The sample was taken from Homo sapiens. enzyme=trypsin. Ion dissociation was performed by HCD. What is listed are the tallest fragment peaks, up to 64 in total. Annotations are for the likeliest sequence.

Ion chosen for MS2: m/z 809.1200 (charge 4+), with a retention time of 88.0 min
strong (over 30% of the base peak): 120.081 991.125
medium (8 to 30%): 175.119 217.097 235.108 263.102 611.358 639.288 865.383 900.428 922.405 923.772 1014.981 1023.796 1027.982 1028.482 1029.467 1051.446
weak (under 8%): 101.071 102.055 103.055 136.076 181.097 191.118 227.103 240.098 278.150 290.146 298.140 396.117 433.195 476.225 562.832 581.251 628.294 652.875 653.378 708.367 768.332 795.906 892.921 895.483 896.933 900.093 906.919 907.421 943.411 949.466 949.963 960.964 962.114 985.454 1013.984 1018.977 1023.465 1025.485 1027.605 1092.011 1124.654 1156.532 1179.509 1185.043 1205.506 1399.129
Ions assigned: 175.119: y1 +R, 290.146: y2 +D, 476.225: y3 +W, 639.288: y4 +Y, 768.332: y5 +E, 865.383: y6 +P, 433.195: y6²⁺, 922.405: y7 +G, 1051.446: y8 +E, 1179.509: y9 +Q, 1014.981: y16²⁺, 900.093: y22³⁺, 923.772: y23³⁺ +A, 962.114: y24³⁺ +D, 991.125: y25³⁺ +S, 1029.467: y26³⁺ +D, 263.102: b2 +FD, 1205.506: b11, 906.919: b16²⁺, 1027.982: b18²⁺ +IE, 1092.011: b19²⁺ +Q, 1156.532: b20²⁺ +E, 1185.043: b21²⁺ +G, 581.251: y9-H2O²⁺, 1018.977: b18-H2O²⁺, 235.108: a2, 227.103: int(EP), 101.071: immonium Q, 102.055: immonium E, 120.081: immonium F, 136.076: immonium Y, 900.428: y22³⁺ M+1, 907.421: b16²⁺ M+1, 1028.482: b18²⁺ M+1
Likeliest peptide: FDSDAASPREEPRAPWIEQEGPEYWDR [99%]
Molecular formula: C143H201N39O48 | Calculated mass: 3232.4486 Da | Explained intensity: 73% | Protein's organism: Homo sapiens | Observed mass: 3232.451 Da